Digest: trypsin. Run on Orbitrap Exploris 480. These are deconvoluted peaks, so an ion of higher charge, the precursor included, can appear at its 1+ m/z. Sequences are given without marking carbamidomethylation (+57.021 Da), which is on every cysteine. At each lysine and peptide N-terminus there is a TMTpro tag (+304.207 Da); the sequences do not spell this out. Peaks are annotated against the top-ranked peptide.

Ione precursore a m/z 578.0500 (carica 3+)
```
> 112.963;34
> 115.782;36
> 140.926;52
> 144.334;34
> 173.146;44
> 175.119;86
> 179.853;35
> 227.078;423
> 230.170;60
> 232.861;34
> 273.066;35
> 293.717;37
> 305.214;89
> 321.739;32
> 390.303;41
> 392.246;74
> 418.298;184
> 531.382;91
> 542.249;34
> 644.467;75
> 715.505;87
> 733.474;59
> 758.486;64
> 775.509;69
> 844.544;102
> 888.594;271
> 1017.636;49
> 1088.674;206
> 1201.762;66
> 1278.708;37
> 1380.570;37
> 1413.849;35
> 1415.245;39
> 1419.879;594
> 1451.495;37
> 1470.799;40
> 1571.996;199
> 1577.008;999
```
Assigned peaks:
175.119 → y1
775.509 → y4
888.594 → y5
1017.636 → y6
1088.674 → y7
1201.762 → y8
418.298 → b1
531.382 → b2
644.467 → b3
715.505 → b4
844.544 → b5
758.486 → y4-NH3
390.303 → a1
305.214 → tag ion
Shortlist:
#1 LLLAELPAKR | confident
Mods: only the fixed ones | Error: +0.8 ppm | Bond coverage: 7 of 9 | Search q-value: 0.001 | Precursor neutral mass: 1731.128 Da | Order not fixed by the main ion series: P7-K9